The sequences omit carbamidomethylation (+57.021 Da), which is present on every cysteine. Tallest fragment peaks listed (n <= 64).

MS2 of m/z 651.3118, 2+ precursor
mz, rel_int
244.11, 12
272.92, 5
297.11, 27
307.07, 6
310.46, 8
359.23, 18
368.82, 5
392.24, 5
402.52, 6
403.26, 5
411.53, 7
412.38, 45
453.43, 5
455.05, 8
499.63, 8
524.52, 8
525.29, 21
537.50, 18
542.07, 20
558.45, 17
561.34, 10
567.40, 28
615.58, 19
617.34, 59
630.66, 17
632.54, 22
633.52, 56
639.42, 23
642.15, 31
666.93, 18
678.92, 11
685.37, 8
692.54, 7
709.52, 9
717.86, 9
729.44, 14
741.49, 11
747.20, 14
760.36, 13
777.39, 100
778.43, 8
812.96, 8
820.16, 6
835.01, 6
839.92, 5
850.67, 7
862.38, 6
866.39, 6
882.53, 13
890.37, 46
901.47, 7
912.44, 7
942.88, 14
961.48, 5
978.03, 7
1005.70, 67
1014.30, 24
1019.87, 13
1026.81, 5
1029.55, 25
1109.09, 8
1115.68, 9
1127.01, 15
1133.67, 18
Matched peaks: y3+ +ALR at 359.23, y5+ +EE at 617.34, y6+ +C at 777.39, y7+ +L at 890.37, y8+ +D at 1005.70, y9+ +Q at 1133.67, y9++ at 567.40, b3+ +(+26.02)-AAQ at 297.11, b4+ +D at 412.38, b5+ +L at 525.29, b6+ +C at 685.37, b9+ +EEA at 1014.30, y6-NH3+ at 760.36, precursor-H2O++ at 642.15, y6+ isotope at 778.43
First choice: (+26.02)-AAQDLCEEALR
Conf.: fairly high
PTMs: an acetaldehyde adduct on the N-terminus
Calculated monoisotopic mass: 1300.6082 Da
Mass error: +0.7 ppm
Explained intensity: 48%
Backbone bonds with an ion: 7 of 10
Source protein: Pre-mRNA-processing factor 6 (PRPF6, O94906)
Protein positions: 693-703
Species: Homo sapiens
Precursor neutral mass: 1300.609 Da

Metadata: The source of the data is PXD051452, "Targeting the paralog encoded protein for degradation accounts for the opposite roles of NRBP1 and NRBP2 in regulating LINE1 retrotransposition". The biological source of the sample is Homo sapiens. Conditions of this sample: strain: MCF-7; material: cells; extract: immunoprecipitate, in-gel trypsin digest. Digest: trypsin. Low-resolution MS/MS; allow 0.5 m/z on fragment masses.